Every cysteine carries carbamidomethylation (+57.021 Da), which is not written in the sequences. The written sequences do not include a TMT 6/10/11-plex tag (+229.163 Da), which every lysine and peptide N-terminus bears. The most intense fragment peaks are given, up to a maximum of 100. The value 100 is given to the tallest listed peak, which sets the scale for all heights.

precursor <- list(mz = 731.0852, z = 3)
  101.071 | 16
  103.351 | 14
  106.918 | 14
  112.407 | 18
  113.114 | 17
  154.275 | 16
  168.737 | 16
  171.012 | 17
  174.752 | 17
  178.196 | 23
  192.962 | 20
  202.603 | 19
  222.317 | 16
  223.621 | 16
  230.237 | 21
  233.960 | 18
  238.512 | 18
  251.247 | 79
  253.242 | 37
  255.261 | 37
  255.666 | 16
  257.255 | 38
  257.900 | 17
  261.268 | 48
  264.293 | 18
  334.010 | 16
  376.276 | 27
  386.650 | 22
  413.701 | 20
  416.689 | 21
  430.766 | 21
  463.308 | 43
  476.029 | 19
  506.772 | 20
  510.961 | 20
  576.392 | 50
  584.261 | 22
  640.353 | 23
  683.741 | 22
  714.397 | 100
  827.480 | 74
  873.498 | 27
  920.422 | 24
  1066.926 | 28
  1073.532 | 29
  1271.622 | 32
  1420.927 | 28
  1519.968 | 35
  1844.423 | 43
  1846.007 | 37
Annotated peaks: 376.276 = y1 +K; 463.308 = y2 +S; 576.392 = y3 +I; 714.397 = b4; 827.480 = b5 +L; 1271.622 = b9-NH3; 101.071 = Q immonium
Assignment: LDQQLMDQSITIISK (high, 90%)
Theoretical neutral mass: 2190.2336 Da | Explained intensity: 25% | Bond coverage: 5 of 14 | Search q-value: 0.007 | Observed mass: 2190.234 Da

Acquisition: The biological source of the sample is Mytilus galloprovincialis. Conditions of this sample: run type: fraction series; material: gills; mixed conditions: control, solvent control (acetone) and TDCPP 10 µg/L at 7 and 28 days; extract: high pH reversed-phase peptide fraction; fraction: fraction 6. The protein sample was treated with trypsin for digestion. Acquisition instrument: LTQ Orbitrap Elite.